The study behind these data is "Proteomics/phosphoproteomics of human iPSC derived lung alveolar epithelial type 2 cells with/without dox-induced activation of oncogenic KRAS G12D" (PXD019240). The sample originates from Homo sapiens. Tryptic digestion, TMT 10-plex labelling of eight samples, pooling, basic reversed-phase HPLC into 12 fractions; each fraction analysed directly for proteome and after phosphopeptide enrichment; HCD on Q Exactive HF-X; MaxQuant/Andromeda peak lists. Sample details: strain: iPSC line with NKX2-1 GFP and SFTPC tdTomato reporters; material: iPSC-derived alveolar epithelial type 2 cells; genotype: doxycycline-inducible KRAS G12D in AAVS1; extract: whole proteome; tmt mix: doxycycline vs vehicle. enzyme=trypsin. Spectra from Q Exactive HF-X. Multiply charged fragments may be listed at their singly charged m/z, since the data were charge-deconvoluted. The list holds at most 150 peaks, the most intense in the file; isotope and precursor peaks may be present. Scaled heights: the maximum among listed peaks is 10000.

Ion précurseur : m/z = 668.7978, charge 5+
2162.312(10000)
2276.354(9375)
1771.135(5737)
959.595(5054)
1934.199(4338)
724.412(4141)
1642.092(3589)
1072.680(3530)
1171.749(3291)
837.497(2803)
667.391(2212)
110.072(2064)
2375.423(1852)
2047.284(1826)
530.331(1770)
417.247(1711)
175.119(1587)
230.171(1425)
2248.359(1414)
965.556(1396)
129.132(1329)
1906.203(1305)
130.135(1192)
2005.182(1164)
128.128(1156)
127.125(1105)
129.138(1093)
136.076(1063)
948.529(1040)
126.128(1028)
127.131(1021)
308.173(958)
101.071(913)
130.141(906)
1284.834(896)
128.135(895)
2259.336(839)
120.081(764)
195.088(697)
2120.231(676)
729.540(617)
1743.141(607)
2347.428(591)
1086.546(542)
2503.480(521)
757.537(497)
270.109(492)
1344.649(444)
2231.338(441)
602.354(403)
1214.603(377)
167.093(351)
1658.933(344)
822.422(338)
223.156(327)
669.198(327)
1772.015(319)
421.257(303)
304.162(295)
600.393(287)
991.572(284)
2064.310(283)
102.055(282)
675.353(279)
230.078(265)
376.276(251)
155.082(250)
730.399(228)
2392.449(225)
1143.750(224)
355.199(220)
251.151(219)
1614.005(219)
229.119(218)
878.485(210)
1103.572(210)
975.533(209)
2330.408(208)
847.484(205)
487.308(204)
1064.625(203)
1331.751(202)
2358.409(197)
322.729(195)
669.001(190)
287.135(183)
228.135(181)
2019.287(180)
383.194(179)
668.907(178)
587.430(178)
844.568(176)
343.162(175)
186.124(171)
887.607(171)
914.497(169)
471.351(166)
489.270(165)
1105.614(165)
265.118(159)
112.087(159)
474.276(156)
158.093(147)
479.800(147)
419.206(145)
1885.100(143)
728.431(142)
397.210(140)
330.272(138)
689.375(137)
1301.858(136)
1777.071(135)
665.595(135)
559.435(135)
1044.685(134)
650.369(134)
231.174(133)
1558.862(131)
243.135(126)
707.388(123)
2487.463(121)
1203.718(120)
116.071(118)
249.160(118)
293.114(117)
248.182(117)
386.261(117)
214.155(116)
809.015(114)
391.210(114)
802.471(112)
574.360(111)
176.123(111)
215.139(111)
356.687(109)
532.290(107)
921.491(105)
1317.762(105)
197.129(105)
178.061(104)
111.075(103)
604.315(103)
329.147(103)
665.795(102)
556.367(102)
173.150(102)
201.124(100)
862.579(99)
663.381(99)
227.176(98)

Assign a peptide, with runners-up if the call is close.
[TMT6plex]-K[TMT6plex]GISDLVLK[TMT6plex]EYLDNVQLGHILER (confident)

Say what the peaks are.
imm. Q at 101.071, imm. E at 102.055, imm. H at 110.072, imm. H iso1 at 111.075, imm. R-17 at 112.087, reporter at 126.128, reporter at 127.125, reporter at 127.131, reporter at 128.128, reporter at 128.135, reporter at 129.132, reporter at 129.138, reporter at 130.135, reporter at 130.141, imm. Y at 136.076, y1-17 at 158.093, internal-GH-28 at 167.093, y1 at 175.119, y1 iso1 at 176.123, internal-GH at 195.088, internal-IS at 201.124, internal-LE-28 at 215.139, internal-HI-28 at 223.156, internal-IL at 227.176, internal-VQ at 228.135, internal-DL at 229.119, internal-DN at 230.078, tag ion at 230.171, tag ion iso1 at 231.174, internal-LE at 243.135, internal-HI at 251.151, internal-EY-28 at 265.118, y2-17 at 287.135, internal-EY at 293.114, y2 at 304.162, internal-LGH at 308.173, b2^2 at 322.729, internal-DNV at 329.147, internal-LDN at 343.162, y3 at 417.247, internal-LGHI at 421.257, internal-LK[TMT6plex] at 471.351, y8-18^2 at 474.276, internal-K[TMT6plex]E at 487.308, y4 at 530.331, a1 at 559.435, b1 at 587.430, internal-LK[TMT6plex]E at 600.393, y5-17 at 650.369, y6-17 at 707.388, y6 at 724.412, a3 at 729.540, b3 at 757.537, y7 at 837.497, b4 at 844.568, y8-17 at 948.529, b5 at 959.595, y8 at 965.556, a6 at 1044.685, y9 at 1064.625, b6 at 1072.680, a7 at 1143.750, b7 at 1171.749, b8 at 1284.834, b9 at 1642.092, a10 at 1743.141, b10 at 1771.135, a11 at 1906.203, b11 at 1934.199, a12 at 2019.287, b12 at 2047.284, b13 at 2162.312, a14 at 2248.359, b14-17 at 2259.336, b14 at 2276.354, a15 at 2347.428, b15-17 at 2358.409, b15 at 2375.423, b16 at 2503.480

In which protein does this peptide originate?
ATP-binding cassette sub-family D member 3 (ABCD3, P28288), residues 535 to 557.